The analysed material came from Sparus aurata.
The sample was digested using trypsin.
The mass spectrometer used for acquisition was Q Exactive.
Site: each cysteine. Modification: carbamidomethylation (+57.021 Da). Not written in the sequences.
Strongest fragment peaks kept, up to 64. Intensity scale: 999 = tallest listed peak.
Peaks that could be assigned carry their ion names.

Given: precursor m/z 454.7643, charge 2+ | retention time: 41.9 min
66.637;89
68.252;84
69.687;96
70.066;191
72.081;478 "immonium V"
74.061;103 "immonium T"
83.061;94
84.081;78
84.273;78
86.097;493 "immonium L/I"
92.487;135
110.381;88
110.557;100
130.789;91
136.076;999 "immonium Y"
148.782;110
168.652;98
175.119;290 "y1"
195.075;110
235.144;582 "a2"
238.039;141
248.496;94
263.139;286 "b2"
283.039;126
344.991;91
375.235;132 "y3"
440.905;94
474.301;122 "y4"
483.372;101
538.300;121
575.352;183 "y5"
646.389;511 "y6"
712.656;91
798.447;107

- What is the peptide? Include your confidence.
  VYATVLSR (99%)

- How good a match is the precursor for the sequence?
  The error is +1.5 ppm, given a calculated m/z of 454.7636.

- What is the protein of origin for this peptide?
  Alpha-aminoadipic semialdehyde synthase, mitochondrial (AASS, A0A671V437), residues 343 to 350.

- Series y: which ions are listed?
  y1, y3, y4, y5 and y6.

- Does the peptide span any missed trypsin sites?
  Missed sites: 0.